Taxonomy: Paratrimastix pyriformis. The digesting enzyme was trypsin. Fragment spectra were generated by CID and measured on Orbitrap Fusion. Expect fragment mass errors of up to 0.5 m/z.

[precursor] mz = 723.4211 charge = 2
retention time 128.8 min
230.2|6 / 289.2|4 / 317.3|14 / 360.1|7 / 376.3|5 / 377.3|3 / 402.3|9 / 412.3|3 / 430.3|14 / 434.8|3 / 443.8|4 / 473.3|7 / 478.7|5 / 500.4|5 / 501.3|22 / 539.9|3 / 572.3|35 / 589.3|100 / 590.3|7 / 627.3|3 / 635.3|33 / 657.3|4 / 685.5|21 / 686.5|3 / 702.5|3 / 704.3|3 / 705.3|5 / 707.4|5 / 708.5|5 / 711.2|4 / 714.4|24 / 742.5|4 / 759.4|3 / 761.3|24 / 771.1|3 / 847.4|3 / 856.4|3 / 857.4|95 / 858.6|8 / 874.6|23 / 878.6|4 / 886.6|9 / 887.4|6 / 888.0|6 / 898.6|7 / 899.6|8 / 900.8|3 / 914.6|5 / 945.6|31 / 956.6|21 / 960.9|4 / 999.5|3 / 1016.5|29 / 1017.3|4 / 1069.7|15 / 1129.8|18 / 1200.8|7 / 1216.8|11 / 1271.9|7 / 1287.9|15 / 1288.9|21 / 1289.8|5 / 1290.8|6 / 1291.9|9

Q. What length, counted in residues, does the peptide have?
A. Length: 12 residues.

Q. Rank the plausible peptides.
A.
1) (+229.16)-SLAALGDVIMAR, 99%

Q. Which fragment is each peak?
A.
289.2: a1
317.3: b1
360.1: y3-NH3
402.3: a2
412.3: b2-H2O
430.3: b2
501.3: b3
572.3: b4
589.3: y5
590.3: y5 isotope
657.3: a5
685.5: b5
704.3: y6
714.4: prec-H2O++
742.5: b6
761.3: y7
856.4: y8-H2O
857.4: b7
858.6: b7 isotope
874.6: y8
945.6: y9
956.6: b8
999.5: y10-NH3
1016.5: y10
1017.3: y10 isotope
1069.7: b9
1129.8: y11
1200.8: b10
1271.9: b11

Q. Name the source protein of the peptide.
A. Kinesin-like protein (PAPYR_725, A0ABQ8UVW2), residues 724 to 735.

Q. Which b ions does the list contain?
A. b1, b2, b3, b4, b5, b6, b7, b8, b9, b10 and b11.